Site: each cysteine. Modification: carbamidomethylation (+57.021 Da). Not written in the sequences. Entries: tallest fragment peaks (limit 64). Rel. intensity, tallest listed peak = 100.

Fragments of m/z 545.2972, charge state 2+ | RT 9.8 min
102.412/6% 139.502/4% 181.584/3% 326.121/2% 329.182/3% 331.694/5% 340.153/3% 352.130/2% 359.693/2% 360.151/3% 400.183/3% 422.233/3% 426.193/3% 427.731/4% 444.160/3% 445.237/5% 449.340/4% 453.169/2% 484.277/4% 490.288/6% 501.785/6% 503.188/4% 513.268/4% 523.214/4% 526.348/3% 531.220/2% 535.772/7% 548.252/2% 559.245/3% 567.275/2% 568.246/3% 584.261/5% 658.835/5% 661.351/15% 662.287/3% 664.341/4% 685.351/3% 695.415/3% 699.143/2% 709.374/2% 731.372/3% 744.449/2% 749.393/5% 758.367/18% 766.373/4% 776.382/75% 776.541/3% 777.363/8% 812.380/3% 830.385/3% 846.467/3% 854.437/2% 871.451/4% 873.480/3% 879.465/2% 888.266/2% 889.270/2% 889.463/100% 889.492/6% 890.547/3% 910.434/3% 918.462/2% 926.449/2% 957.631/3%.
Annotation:
490.288,y4
661.351,y6
776.382,y7
889.463,y8
445.237,y8(2+)
501.785,y9(2+)
830.385,b8
758.367,y7-18
871.451,y8-18
812.380,b8-18
926.449,b9-17
400.183,int LS(+27.99)GN
Top candidate: SLLS(+27.99)GNTELK
Chance of being right: 90%
Precursor mass error: +7.8 ppm
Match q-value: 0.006
Measured neutral mass: 1088.580 Da
Residues the ladder does not order: G5-N6, T7-E8, L9-K10

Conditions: Cleavage enzyme: trypsin. Spectra were recorded on timsTOF Pro using CID fragmentation.